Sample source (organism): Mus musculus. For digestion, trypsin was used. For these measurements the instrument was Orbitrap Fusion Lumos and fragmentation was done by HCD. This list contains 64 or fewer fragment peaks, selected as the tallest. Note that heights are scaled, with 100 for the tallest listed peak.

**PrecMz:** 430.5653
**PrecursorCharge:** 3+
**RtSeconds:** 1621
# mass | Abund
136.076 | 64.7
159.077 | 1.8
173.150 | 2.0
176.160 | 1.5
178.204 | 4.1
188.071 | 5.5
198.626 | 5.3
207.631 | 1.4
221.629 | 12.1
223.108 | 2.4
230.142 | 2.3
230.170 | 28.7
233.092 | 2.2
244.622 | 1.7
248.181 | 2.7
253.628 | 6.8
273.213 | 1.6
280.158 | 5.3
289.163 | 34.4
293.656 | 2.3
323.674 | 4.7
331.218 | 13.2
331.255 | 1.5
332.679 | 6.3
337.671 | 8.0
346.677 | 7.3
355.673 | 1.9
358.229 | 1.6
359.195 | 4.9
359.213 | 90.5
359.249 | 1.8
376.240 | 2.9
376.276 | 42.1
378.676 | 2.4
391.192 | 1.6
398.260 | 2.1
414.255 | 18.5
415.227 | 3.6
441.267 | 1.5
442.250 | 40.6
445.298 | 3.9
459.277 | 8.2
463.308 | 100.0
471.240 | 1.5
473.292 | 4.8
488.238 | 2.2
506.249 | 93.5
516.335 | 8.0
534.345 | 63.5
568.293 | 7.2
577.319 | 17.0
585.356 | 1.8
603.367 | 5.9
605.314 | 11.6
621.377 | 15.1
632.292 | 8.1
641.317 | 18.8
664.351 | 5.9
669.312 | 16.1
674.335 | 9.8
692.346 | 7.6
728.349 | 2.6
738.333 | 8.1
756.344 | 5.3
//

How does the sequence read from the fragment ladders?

With m/z 430.5653 and charge 3+, the precursor has a neutral mass of 1288.674 Da.

y ladder, starting at 19.018 for water plus a proton, read from the C-terminus:
y1 376.276: +357.258 = K(+229.16)
y2 463.308: +87.032 = S
y3 534.345: +71.037 = A
y4 621.377: +87.032 = S
How far from the last y ion to MH+? 668.30 = an open gap

b ions, from the N-terminus, starting at a proton (1.007):
b1 359.213: +358.206 = E with the terminal +229.16
b2 506.249: +147.036 = M(+15.99)
b3 669.312: +163.063 = Y
b4 756.344: +87.032 = S
From the final b ion to the full peptide (MH+, water subtracted): 515.33 = an open gap

The assignment is [+229.1629]-EM[+15.9949]YSASK[+229.1629], and calculation gives its mass as 1288.674 Da.

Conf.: 99%
Peak identities:
| m/z | ion |
|---|---|
| 136.08 | immonium Y |
| 159.08 | int SA |
| 230.17 | tag ion |
| 331.22 | a1 |
| 359.21 | b1 |
| 359.25 | y1-NH3 |
| 376.28 | y1 |
| 442.25 | b2-CH4SO |
| 445.30 | y2-H2O |
| 463.31 | y2 |
| 488.24 | b2-H2O |
| 506.25 | b2 |
| 516.34 | y3-H2O |
| 534.35 | y3 |
| 603.37 | y4-H2O |
| 605.31 | b3-CH4SO |
| 621.38 | y4 |
| 641.32 | a3 |
| 669.31 | b3 |
| 692.35 | b4-CH4SO |
| 728.35 | a4 |
| 738.33 | b4-H2O |
| 756.34 | b4 |